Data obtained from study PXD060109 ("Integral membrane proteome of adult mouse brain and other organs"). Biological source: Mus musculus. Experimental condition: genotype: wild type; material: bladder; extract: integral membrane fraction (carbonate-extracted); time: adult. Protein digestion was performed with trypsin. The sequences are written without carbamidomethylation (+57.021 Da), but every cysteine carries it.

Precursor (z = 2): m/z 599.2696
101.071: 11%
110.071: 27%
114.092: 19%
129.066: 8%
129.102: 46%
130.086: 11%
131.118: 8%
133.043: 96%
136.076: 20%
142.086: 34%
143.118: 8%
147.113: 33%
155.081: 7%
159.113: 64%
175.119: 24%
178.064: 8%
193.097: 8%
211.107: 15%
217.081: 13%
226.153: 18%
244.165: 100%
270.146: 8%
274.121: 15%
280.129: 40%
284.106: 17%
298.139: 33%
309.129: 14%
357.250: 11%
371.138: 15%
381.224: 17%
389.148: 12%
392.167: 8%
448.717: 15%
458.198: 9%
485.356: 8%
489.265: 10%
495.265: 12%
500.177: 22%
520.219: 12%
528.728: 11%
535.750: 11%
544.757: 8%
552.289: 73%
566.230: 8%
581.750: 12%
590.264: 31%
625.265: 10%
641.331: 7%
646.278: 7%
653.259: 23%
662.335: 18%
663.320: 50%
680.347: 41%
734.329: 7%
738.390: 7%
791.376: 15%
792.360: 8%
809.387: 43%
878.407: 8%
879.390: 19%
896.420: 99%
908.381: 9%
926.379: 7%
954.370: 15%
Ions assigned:
mz,ion
244.165,y2
896.420,y8
133.043,immonium C(cam)
552.289,y5
663.320,y6-NH3
129.102,y1-H2O
809.387,y7
680.347,y6
142.086,b1
147.113,y1
590.264,prec-H2O++
110.071,immonium H
500.177,b4-H2O
879.390,y8-NH3
114.092,a1
226.153,y2-H2O
381.224,y3
284.106,b2-H2O
448.717,y8++
791.376,y7-H2O
274.121,a2
371.138,b3-H2O
954.370,b8
309.129,int GNH
217.081,int SE
495.265,y4
389.148,b3
520.219,y9-NH3++
528.728,y9++
101.071,immonium Q
130.086,y1-NH3
878.407,y8-H2O
792.360,y7-NH3
926.379,a8
Best candidate: (+27.99)-LCSEQGNHPK, highly likely
Elemental formula: C48H76N16O18S
Calculated monoisotopic mass: 1196.5244 Da
Error: +0.2 ppm
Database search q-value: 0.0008
Protein: Myosin-11 (Myh11, O08638)
Position in protein: 553-562
Species: Mus musculus
Order taken from the database: none